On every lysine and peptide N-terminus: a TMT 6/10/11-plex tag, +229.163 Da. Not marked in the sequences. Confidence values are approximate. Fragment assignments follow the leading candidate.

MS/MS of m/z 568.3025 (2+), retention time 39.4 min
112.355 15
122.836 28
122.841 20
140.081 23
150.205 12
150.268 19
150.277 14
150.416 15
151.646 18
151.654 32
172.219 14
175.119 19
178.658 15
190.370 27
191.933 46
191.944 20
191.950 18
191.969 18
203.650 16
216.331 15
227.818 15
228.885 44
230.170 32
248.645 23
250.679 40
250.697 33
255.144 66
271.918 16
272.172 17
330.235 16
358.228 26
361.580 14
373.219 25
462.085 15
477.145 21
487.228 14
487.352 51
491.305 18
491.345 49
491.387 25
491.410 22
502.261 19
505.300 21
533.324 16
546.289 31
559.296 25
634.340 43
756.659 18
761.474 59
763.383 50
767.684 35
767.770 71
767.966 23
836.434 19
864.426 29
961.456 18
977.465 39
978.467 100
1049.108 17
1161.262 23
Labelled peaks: 175.119 -> y1; 272.172 -> y2; 373.219 -> y3; 502.261 -> y4; 358.228 -> b1; 505.300 -> b2; 634.340 -> b3; 763.383 -> b4; 864.426 -> b5; 255.144 -> y2-NH3; 330.235 -> a1; 836.434 -> a5; 559.296 -> parent-H2O++; 230.170 -> tag ion
Top candidate: QFEETPR, probability 0.99
PTMs: only the fixed ones | Monoisotopic mass: 1134.5872 Da | Error: +2.8 ppm | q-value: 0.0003 | Observed mass: 1134.590 Da | Stretches of unproven order: none

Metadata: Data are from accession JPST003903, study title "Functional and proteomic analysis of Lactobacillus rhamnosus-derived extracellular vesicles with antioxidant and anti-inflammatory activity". The material is from Lacticaseibacillus rhamnosus. Conditions of this sample: strain: BS-Pro-8 (KCTC 15876BP); material: bacterial vesicles (extracellular vesicles and cell-derived vesicles, pooled); method: TMT 6-plex, nano-LC C18, Orbitrap Exploris 480; tmt channels: extracellular vesicles and cell-derived vesicles. The sample was digested using trypsin. Fragmentation | HCD.